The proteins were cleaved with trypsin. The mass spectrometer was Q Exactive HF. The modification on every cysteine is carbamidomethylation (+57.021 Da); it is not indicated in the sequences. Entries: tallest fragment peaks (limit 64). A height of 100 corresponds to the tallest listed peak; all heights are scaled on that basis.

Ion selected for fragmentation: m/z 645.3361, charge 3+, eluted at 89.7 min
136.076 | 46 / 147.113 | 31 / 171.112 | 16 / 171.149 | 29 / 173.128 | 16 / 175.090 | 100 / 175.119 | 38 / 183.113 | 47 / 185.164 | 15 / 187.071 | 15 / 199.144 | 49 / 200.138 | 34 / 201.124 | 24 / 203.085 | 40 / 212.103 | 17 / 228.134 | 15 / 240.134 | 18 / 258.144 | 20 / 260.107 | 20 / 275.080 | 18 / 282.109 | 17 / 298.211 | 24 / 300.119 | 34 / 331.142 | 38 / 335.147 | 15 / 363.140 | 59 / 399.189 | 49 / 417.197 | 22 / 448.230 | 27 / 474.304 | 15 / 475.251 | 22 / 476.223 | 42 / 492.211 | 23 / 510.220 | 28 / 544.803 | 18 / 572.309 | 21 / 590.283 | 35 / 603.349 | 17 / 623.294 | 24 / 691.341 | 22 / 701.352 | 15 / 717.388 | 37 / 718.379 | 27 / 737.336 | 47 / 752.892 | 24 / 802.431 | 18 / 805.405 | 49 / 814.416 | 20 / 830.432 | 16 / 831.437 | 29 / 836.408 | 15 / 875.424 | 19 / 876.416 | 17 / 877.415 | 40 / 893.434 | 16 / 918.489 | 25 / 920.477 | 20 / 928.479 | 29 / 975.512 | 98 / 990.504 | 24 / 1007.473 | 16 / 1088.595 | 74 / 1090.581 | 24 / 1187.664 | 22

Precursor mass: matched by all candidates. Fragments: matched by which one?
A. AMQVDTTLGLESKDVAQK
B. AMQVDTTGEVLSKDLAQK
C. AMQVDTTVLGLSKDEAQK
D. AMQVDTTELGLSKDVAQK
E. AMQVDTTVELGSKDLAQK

AMQVDTTVLGLSKDEAQK, choice C. Count of matched b and y ions: 7 for A, 7 for B, 14 for C, 7 for D and 9 for E.

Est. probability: 99%
Peak assignments: 147.11 -> y1, 175.09 -> a2, 203.09 -> b2, 258.14 -> y2-NH3, 331.14 -> b3, 417.20 -> internal-VDTT, 475.25 -> y4, 544.80 -> y10²⁺, 590.28 -> y5, 701.35 -> y6-NH3, 718.38 -> y6, 752.89 -> y14²⁺, 802.43 -> y15²⁺, 805.41 -> y7, 918.49 -> y8, 975.51 -> y9, 1088.60 -> y10, 1187.66 -> y11